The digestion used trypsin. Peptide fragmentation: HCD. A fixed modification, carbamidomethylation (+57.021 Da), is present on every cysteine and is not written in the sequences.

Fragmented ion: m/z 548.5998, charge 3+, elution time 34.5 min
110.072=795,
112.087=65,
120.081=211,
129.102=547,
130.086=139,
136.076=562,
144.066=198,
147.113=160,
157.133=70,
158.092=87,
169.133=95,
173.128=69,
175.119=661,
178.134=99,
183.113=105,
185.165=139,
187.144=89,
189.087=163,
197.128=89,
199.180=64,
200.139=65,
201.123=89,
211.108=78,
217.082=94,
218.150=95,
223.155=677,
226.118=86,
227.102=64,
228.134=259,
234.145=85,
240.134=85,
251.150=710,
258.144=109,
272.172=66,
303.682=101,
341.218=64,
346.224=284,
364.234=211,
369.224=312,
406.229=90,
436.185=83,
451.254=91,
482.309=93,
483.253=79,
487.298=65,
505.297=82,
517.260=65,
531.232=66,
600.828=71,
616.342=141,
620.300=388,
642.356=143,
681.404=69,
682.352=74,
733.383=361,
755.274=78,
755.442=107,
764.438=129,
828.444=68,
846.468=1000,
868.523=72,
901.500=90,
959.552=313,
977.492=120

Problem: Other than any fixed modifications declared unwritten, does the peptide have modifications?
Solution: Reportable modification: yes; oxidation on M8.

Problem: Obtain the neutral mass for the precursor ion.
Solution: Using (m/z − 1.00728) × 3, the mass is 1642.778 Da.

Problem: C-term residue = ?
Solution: R, that is, arginine.

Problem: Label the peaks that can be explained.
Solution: {"imm(H)": 110.072, "imm(R-NH3)": 112.087, "imm(Y)": 136.076, "y1-NH3": 158.092, "y1": 175.119, "a2": 189.087, "b2": 217.082, "y2": 272.172, "y3": 369.224, "y8-CH4SO++": 451.254, "y4": 482.309, "y8++": 483.253, "y6": 681.404, "y7-CH4SO": 764.438, "y7": 828.444, "y8-CH4SO": 901.500}

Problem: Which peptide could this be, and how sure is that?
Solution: DTYDALHM[Oxidation]QALPPR
ID confidence: 99%
Other candidates: none close
Likely also present: HLLIGVSSDR, 2+, precursor 548.81. Ions: b2 251.150, b3 364.234, y6 620.300, y7 733.383, y8 846.468, y9 959.552